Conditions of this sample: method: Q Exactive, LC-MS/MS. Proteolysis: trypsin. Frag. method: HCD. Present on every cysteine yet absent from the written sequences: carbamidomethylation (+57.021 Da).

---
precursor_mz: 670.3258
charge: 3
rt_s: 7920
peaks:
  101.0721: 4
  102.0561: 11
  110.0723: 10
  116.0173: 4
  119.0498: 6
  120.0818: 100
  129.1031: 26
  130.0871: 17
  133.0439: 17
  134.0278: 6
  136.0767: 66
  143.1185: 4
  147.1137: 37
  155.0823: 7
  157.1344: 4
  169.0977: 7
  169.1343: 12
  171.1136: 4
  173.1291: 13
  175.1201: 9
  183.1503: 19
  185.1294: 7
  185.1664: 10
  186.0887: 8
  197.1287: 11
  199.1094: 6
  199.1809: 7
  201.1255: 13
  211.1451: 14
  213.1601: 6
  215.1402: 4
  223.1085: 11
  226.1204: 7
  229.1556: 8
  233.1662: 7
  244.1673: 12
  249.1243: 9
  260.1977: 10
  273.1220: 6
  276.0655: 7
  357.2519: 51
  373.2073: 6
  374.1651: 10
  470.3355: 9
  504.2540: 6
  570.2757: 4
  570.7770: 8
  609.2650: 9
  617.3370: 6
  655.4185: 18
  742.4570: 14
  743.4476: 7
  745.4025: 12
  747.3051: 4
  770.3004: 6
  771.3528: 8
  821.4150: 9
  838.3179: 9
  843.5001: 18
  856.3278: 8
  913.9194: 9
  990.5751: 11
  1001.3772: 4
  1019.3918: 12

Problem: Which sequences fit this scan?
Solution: {"GIDHDACSYFTSNALPLK": "99%"}

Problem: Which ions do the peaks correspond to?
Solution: 110.0723: imm H; 120.0818: imm F; 129.1031: y1-H2O; 130.0871: y1-NH3; 133.0439: imm C(cam); 136.0767: imm Y; 143.1185: a2; 147.1137: y1; 157.1344: AL-CO internal; 171.1136: b2; 183.1503: LP-CO internal; 185.1294: AL internal; 186.0887: NA internal; 211.1451: LP internal; 249.1243: FT internal; 260.1977: y2; 273.1220: SNA internal; 357.2519: y3; 470.3355: y4; 609.2650: b6; 655.4185: y6; 742.4570: y7; 838.3179: b8-H2O; 843.5001: y8; 856.3278: b8; 990.5751: y9; 1001.3772: b9-H2O; 1019.3918: b9

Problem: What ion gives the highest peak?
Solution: The peak at m/z 120.0818 is the ion imm F, which here means the immonium ion of phenylalanine.

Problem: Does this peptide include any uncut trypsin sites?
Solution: Zero missed sites.

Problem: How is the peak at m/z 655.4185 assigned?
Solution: Ion: y6. m/z: 655.4185. Corresponds to the last 6 residues (NALPLK), charge 1+.